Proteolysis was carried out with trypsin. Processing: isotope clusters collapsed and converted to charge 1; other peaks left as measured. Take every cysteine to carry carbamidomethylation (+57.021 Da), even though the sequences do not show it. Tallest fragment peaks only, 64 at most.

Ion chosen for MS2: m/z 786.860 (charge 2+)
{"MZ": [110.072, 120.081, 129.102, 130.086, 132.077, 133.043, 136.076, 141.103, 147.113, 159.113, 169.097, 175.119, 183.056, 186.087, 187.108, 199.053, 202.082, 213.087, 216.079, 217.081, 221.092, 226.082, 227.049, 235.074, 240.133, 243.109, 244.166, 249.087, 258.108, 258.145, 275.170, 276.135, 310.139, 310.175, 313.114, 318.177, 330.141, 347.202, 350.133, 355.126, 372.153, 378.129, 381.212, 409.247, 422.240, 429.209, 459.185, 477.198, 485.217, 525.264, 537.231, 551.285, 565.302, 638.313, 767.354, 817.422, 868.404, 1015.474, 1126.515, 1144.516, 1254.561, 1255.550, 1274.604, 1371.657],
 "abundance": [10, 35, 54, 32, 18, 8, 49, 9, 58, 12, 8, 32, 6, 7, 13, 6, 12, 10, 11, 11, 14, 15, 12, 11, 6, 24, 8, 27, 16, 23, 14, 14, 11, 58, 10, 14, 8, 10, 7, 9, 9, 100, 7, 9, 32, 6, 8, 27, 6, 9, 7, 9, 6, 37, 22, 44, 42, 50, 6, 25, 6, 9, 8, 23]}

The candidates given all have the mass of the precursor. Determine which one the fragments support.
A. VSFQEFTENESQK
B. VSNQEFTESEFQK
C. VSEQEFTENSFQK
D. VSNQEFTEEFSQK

The answer is B. Ion types: b and y; matched: 3 for A, 11 for B, 4 for C and 9 for D.

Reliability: secure
Ions assigned: 120.081: Imm-F | 129.102: y1-H2O | 130.086: y1-NH3 | 147.113: y1 | 159.113: a2 | 169.097: b2-H2O | 187.108: b2 | 258.145: y2-NH3 | 275.170: y2 | 330.141: internal-SNQ | 372.153: internal-NQE | 422.240: y3 | 429.209: b4 | 459.185: internal-SNQE | 551.285: y4 | 638.313: y5 | 767.354: y6 | 868.404: y7 | 1015.474: y8 | 1126.515: y9-H2O | 1144.516: y9 | 1254.561: y10-H2O | 1255.550: y10-NH3